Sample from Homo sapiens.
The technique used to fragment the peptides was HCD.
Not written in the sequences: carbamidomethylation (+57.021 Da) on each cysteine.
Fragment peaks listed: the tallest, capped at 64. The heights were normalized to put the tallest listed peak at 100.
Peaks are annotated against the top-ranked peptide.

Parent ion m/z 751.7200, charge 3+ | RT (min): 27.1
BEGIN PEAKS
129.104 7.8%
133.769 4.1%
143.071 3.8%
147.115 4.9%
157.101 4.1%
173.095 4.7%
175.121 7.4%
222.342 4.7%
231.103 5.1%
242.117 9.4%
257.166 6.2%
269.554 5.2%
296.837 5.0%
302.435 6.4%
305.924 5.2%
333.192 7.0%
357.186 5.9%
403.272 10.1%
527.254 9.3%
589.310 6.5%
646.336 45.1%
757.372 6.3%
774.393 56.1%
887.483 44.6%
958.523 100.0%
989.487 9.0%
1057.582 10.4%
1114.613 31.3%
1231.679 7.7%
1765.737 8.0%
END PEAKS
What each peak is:
| m/z | ion |
|---|---|
| 175.12 | y(1) |
| 333.19 | y(3) |
| 589.31 | y(5) |
| 646.34 | y(6) |
| 774.39 | y(7) |
| 887.48 | y(8) |
| 958.52 | y(9) |
| 1057.58 | y(10) |
| 1114.61 | y(11) |
| 757.37 | y(7)-NH3 |
| 257.17 | int QK |
Top candidate: HEKVQKASTEGVAIQGQQGTR with an M+1 precursor
P(correct): 55%
Runners-up: HEKVQ(+0.98)KASTEGVAIQGQQGTR (35%)
Deamidation and a 13C precursor both add about 1 Da.
Neutral mass: 2252.138 Da (M+1 peak)